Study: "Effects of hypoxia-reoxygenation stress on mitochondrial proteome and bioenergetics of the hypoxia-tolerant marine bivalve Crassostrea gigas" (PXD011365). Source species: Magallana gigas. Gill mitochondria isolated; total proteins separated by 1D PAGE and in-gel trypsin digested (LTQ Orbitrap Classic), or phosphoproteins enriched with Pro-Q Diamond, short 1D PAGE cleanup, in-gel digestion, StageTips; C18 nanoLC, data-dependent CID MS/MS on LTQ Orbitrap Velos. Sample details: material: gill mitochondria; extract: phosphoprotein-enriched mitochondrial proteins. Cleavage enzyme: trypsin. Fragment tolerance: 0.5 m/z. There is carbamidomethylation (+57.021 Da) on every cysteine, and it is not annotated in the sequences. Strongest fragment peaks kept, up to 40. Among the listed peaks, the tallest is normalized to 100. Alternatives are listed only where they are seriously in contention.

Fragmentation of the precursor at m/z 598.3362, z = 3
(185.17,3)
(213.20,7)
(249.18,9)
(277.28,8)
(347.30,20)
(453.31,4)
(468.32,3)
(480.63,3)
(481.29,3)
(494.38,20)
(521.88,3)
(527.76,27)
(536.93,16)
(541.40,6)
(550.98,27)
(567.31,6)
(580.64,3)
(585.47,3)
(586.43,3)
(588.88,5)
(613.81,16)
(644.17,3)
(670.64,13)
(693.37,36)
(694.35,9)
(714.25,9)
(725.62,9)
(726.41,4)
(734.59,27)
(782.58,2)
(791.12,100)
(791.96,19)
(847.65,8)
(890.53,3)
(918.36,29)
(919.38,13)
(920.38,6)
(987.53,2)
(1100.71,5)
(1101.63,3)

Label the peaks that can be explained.
468.32: y4
693.37: y6 +PQ
347.30: y6++
585.47: y10++
613.81: y11++ +G
670.64: y12++ +L
734.59: y13++ +Q
791.12: y14++ +I
527.76: y14+++
847.65: y15++ +L
213.20: b2 +VL
567.31: b5 +IQL
890.53: b8 +GHE
987.53: b9 +P
494.38: b9++
1100.71: b10 +L
550.98: b10++
725.62: y13-H2O++
185.17: a2
694.35: y6 M+1
1101.63: b10 M+1

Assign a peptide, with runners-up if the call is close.
VLIQLGHEPLPQYSAK
Estimated confidence: secure
Competing matches: none close

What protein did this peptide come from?
Mitochondrial carrier-like protein 2 (A0A8W8J9Q1), residues 24 to 39 (not unique: other genes encoding it, 1).

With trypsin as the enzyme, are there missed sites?
No missed sites.

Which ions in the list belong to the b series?
b2, b5, b8, b9 and b10.

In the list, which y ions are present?
y4, y6, y10, y11, y12, y13, y14 and y15.